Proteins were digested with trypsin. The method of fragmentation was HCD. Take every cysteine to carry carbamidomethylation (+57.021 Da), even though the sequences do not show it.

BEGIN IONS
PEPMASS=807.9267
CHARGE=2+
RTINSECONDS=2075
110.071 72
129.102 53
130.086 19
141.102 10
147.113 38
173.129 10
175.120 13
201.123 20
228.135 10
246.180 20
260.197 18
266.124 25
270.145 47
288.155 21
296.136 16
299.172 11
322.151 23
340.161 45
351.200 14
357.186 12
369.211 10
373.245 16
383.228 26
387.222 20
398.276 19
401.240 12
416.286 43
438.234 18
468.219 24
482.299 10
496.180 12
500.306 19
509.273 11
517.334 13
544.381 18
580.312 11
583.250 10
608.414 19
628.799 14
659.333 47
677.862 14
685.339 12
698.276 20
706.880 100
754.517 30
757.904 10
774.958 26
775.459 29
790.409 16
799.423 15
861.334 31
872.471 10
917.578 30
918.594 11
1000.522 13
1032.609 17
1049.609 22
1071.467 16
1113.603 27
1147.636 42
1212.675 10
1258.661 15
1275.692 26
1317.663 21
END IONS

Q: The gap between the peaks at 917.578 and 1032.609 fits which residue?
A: The interval measures 115.031 and matches aspartate (D), residue mass 115.027.

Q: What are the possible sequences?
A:
1) TTHQDDYPIKGLVK: 99%

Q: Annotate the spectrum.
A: 706.88 -> y12²⁺, 110.07 -> imm H, 129.10 -> y1-H2O, 340.16 -> b3, 416.29 -> y4, 1147.64 -> y10, 147.11 -> y1, 861.33 -> b7, 917.58 -> y8, 754.52 -> y7, 1275.69 -> y11, 266.12 -> HQ internal, 468.22 -> b4, 322.15 -> b3-H2O, 246.18 -> y2, 698.28 -> b6, 398.28 -> y4-H2O, 608.41 -> PIKGLV internal, 130.09 -> y1-NH3, 544.38 -> y5, 1032.61 -> y9, 1071.47 -> b9, 799.42 -> p-NH3²⁺, 1258.66 -> y11-NH3, 628.80 -> b11²⁺, 685.34 -> b12²⁺, 496.18 -> HQDD internal, 583.25 -> b5

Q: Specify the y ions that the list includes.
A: y1, y2, y4, y5, y7, y8, y9, y10, y11 and y12.

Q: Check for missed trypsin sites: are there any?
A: Number missed: 1, directly after K10.